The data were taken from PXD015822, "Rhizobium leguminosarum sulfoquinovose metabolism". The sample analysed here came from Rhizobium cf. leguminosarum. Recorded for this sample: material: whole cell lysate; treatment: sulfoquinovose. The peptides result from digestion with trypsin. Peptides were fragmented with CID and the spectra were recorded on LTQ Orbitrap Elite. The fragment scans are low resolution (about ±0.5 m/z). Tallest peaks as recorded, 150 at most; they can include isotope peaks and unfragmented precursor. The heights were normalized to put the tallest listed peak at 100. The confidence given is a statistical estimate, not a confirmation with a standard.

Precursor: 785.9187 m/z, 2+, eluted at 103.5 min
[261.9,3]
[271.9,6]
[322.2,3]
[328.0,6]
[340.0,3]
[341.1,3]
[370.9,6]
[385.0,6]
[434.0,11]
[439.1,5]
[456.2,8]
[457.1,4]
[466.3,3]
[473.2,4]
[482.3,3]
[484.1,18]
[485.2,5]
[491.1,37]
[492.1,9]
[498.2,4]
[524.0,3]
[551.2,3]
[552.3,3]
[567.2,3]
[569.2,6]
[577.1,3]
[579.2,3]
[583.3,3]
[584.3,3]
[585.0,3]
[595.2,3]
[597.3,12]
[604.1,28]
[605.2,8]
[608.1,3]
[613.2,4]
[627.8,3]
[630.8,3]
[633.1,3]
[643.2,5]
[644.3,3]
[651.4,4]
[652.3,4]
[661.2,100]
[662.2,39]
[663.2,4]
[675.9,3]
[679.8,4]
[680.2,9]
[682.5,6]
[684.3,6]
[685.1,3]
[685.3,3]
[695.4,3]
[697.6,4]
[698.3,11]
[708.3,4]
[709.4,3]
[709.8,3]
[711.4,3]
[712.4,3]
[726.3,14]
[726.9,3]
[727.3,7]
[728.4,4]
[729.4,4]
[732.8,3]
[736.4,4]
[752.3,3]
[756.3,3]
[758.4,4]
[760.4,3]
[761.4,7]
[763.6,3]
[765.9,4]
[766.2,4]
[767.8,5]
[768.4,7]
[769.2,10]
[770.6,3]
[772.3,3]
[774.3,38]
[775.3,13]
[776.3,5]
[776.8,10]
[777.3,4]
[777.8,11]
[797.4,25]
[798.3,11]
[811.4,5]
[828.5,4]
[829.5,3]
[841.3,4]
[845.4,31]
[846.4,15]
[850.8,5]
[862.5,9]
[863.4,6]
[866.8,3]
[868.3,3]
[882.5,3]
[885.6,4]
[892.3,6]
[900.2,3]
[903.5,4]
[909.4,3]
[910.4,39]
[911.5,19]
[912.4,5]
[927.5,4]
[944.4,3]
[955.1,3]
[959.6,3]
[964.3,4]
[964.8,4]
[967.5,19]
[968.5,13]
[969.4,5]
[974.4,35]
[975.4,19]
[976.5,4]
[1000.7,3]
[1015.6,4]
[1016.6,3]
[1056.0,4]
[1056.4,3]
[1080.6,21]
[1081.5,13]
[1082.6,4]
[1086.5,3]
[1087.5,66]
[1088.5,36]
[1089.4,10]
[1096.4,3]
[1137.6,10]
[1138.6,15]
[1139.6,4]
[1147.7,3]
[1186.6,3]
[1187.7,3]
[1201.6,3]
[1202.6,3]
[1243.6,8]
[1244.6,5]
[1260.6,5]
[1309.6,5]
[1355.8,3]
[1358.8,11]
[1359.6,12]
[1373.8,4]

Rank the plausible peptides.
VLDGVLEAIGLGGDDK
Probability correct: 99%

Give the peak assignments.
[(661.2, "y7"), (1087.5, "y11"), (910.4, "b9"), (662.2, "y7 13C"), (774.3, "y8"), (491.1, "y5"), (1088.5, "y11 13C"), (974.4, "y10"), (845.4, "y9"), (604.1, "y6"), (797.4, "b8"), (1080.6, "b11"), (967.5, "b10"), (911.5, "b9 13C"), (975.4, "y10 13C"), (484.1, "b5"), (846.4, "y9 13C"), (726.3, "b7"), (775.3, "y8 13C"), (1081.5, "b11 13C"), (968.5, "b10 13C"), (597.3, "b6"), (798.3, "b8 13C"), (1358.8, "y14"), (698.3, "a7"), (434.0, "y4"), (776.8, "prec-H2O^2+"), (1137.6, "b12"), (492.1, "y5 13C"), (605.2, "y6 13C"), (1243.6, "y13"), (456.2, "a5"), (385.0, "b4"), (643.2, "y7-H2O"), (485.2, "b5 13C"), (1244.6, "y13 13C"), (1309.6, "b14"), (708.3, "b7-H2O"), (1186.6, "y12"), (756.3, "y8-H2O")]

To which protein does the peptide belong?
Histidine--tRNA ligase (hisS, B5ZRD0, Rhizobium leguminosarum), residues 178 to 193; the same sequence is also encoded elsewhere (other genes: 1).

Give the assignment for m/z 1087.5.
The peak at m/z 1087.5 is the ion y11, which here means the last 11 residues (LEAIGLGGDDK), charge 1+.